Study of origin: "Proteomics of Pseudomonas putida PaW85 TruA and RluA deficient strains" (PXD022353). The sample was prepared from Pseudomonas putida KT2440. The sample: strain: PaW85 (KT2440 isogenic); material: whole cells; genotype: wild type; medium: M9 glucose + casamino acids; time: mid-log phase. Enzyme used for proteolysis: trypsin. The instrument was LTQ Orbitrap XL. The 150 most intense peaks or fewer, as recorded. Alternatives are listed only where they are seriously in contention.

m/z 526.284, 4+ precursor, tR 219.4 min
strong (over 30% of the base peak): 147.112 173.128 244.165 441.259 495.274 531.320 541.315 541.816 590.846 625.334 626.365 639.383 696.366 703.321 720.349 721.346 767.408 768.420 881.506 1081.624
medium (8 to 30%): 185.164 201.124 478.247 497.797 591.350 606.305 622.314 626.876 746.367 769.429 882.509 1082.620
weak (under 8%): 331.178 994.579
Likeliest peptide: KAMFQNMAVSLIEHELIK
Match probability: 99%
Other candidates: none
Formula: C94H156N24O26S2
Calculated mass: 2101.1064 Da
Share of listed intensity explained: 73%
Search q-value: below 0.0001
Residues whose order the peaks leave open: K1-M3, H14-I17
Fragment matches:
147.112  y(1)
639.383  y(5)
768.420  y(6)
881.506  y(7)
441.259  y(7) 2+
994.579  y(8)
497.797  y(8) 2+
1081.624  y(9)
541.315  y(9) 2+
590.846  y(10) 2+
626.365  y(11) 2+
331.178  b(3)
478.247  b(4)
606.305  b(5)
720.349  b(6)
703.321  b(6)-NH3
173.128  SL-CO internal
201.124  SL internal
541.816  y(9) 2+ iso1
591.350  y(10) 2+ iso1
721.346  b(6) iso1
769.429  y(6) iso1
882.509  y(7) iso1
1082.620  y(9) iso1